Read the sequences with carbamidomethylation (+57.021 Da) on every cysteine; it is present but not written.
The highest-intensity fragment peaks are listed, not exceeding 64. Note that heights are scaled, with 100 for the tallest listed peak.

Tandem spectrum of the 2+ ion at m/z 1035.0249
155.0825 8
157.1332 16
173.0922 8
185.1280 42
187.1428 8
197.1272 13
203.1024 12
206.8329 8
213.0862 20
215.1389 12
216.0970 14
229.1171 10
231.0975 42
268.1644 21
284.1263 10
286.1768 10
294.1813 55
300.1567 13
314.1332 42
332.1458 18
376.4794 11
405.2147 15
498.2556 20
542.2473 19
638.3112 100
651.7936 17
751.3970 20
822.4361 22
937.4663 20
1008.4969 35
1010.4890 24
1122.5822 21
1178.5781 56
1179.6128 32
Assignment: LATETLDFGLADAINTEFK
Confidence in the match: highly likely, 90%
Chemical formula: C93H145N21O32
Explained intensity: 75%
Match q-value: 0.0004
Order taken from the database: L1-A2, E4-L10, N15-E17, F18-K19
Marked peaks: 155.0825 -> internal AT-H2O; 157.1332 -> a2; 173.0922 -> internal AT; 185.1280 -> b2; 187.1428 -> internal TL-CO; 197.1272 -> internal TL-H2O; 203.1024 -> internal TE-CO; 213.0862 -> internal TE-H2O; 215.1389 -> internal TL; 216.0970 -> internal NT; 229.1171 -> internal LD; 231.0975 -> internal TE; 268.1644 -> b3-H2O; 286.1768 -> b3; 294.1813 -> y2; 300.1567 -> internal LAD; 314.1332 -> internal TET-H2O; 332.1458 -> internal TET; 405.2147 -> y3-H2O; 498.2556 -> b5-H2O; 638.3112 -> y5; 751.3970 -> y6; 822.4361 -> y7; 937.4663 -> y8; 1008.4969 -> y9

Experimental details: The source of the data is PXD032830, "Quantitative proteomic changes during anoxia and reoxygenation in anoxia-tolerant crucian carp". Conditions of this sample: organism: Carassius carassius. Digestion of the proteins employed trypsin. Spectra from Q Exactive.